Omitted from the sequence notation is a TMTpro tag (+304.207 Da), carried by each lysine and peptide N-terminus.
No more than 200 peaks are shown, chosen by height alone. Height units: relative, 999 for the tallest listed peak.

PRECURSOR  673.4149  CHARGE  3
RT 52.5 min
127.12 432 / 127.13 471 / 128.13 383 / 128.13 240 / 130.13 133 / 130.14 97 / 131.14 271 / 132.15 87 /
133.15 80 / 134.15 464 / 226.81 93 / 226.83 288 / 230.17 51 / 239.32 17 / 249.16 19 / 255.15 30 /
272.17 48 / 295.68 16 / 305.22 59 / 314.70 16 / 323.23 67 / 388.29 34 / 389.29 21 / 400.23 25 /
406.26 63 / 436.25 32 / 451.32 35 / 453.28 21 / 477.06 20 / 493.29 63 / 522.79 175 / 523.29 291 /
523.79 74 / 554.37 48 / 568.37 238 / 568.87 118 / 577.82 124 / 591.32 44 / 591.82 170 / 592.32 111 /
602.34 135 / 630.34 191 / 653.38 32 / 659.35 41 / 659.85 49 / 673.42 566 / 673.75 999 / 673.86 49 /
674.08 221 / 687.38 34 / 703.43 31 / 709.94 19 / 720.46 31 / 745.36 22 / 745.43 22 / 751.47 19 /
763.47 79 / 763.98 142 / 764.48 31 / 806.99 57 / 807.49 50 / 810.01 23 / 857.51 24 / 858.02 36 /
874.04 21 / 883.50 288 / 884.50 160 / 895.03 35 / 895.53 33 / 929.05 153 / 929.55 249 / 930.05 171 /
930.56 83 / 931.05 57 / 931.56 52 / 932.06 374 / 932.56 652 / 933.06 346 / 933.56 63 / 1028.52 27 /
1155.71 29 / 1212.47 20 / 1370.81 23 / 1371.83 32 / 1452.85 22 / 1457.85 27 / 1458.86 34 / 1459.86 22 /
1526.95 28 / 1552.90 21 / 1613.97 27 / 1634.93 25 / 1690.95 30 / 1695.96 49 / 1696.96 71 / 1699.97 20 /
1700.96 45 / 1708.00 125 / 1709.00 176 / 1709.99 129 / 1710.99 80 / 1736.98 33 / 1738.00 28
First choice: TSPLKPVSTVQPR
Certainty: 0.99
PTMs: only the fixed ones
Precursor mass error: +2.4 ppm
Neutral mass: 2017.223 Da
Annotated peaks:
  673.75 precursor+++ isotope
  673.42 precursor+++
  127.13 tag reporter
  134.15 tag reporter
  127.12 tag reporter
  128.13 tag reporter
  883.50 y8
  131.14 tag reporter
  128.13 tag reporter
  568.37 b5++
  674.08 precursor+++ 2nd isotope
  884.50 y8 isotope
  763.98 y11++ isotope
  130.13 tag reporter
  568.87 b5++ isotope
  130.14 tag reporter
  132.15 tag reporter
  133.15 tag reporter
  763.47 y11++
  493.29 b2
  406.26 b1
  305.22 intact tag
  806.99 y12++
  807.49 y12++ isotope
  272.17 y2
  687.38 y6
  764.48 y11++ 2nd isotope
  703.43 b4
  255.15 y2-NH3
  400.23 y3
  810.01 b10++
  874.04 b11++
  709.94 b8++
  751.47 b9-H2O++

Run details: The protease here was trypsin. MS used: Orbitrap Fusion Lumos.